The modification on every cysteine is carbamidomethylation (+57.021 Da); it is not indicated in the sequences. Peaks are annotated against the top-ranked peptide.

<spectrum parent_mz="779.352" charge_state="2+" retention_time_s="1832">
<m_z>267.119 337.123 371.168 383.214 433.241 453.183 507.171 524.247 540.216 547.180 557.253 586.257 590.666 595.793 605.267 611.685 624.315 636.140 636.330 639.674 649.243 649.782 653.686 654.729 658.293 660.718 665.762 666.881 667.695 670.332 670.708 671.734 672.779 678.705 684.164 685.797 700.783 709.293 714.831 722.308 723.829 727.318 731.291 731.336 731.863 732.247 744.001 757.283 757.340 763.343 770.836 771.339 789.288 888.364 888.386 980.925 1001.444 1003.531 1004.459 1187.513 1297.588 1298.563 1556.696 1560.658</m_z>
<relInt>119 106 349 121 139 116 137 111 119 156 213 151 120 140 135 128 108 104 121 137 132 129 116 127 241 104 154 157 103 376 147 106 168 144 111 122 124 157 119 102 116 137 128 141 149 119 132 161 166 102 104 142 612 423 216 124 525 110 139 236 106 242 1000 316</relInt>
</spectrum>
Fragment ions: 789.288 is y5; 888.364 is y6; 1001.444 is y7; 1187.513 is y8; 658.293 is y9(2+); 371.168 is b3; 557.253 is b4; 670.332 is b5; 1297.588 is y9-18; 1298.563 is y9-17; 649.782 is y9-17(2+); 540.216 is b4-17; 770.836 is precursor-17(2+); 771.339 is precursor-17(2+) iso1
Call: NQQWLVY(ph)DQQR [99%]
Modified residues: phosphorylation on Y7
Intensity explained: 33%
Bonds covered: 5 of 10
From protein: Centrosomal protein of 55 kDa (CEP55, Q53EZ4)
Position in protein: 181-191
Protein's organism: Homo sapiens
Residues the ladder does not order: N1-Q2, Y7-R11

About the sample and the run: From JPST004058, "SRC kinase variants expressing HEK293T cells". The sample is from Homo sapiens. The sample: strain: HEK293T; material: cell lysate; extract: TiO2 phosphopeptide enrichment. Protease for the digest: trypsin.